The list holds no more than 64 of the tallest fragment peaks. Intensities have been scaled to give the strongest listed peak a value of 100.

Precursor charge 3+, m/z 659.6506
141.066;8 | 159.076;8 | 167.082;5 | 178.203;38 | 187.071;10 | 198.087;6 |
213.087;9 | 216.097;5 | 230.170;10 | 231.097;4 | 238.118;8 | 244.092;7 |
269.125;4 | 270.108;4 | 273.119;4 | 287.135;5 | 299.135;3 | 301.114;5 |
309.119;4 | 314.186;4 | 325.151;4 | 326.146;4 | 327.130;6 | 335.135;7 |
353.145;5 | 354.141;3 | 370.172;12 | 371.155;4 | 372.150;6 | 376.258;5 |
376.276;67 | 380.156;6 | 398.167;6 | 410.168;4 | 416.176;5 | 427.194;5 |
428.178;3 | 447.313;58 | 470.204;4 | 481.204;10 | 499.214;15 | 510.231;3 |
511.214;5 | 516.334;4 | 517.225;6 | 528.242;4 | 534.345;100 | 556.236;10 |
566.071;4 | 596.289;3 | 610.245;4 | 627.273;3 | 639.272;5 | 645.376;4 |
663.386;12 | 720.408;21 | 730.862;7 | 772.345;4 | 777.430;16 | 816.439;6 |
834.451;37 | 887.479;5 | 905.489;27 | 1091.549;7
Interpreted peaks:
- 376.28: y1 +K(+229.16)
- 447.31: y2 +A
- 534.35: y3 +S
- 663.39: y4 +E
- 720.41: y5 +G
- 777.43: y6 +G
- 834.45: y7 +G
- 905.49: y8 +A
- 1091.55: y10 +GE
- 730.86: y14 2+
- 287.14: b4
- 416.18: b5 +E
- 517.23: b6 +T
- 772.35: b9 +PSA
- 516.33: y3-H2O
- 645.38: y4-H2O
- 816.44: y7-H2O
- 887.48: y8-H2O
- 269.13: b4-H2O
- 398.17: b5-H2O
- 499.21: b6-H2O
- 141.07: internal GT-H2O
- 159.08: internal GT
- 187.07: internal GE
- 198.09: internal GGT-H2O
- 213.09: internal TE-H2O
- 216.10: internal GGT
- 231.10: internal TE
- 244.09: internal GGE
- 273.12: internal SAN
- 301.11: internal NGE
- 370.17: internal PSAN
- 372.15: internal ANGE
- 427.19: internal PSANG
- 556.24: internal PSANGE
- 230.17: whole tag
Best candidate: AGGTETPSANGEAGGGESAK(+229.16)
Posterior probability: 99%
Share of listed intensity explained: 76%
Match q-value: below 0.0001
Stretches of unproven order: A1-T4, P7-A9, G11-E12

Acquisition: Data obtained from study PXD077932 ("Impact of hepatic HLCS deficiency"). Sample organism: Mus musculus. Recorded for this sample: run type: fraction series; material: liver; genotype: Hlcs floxed; time: 24 h fasted; tmt mix: eGFP-injected control and iCre-injected Hlcs liver knockout; fraction: 12. Protein cleavage by trypsin. The peptide ions were fragmented by HCD; the mass spectrometer was Orbitrap Fusion Lumos.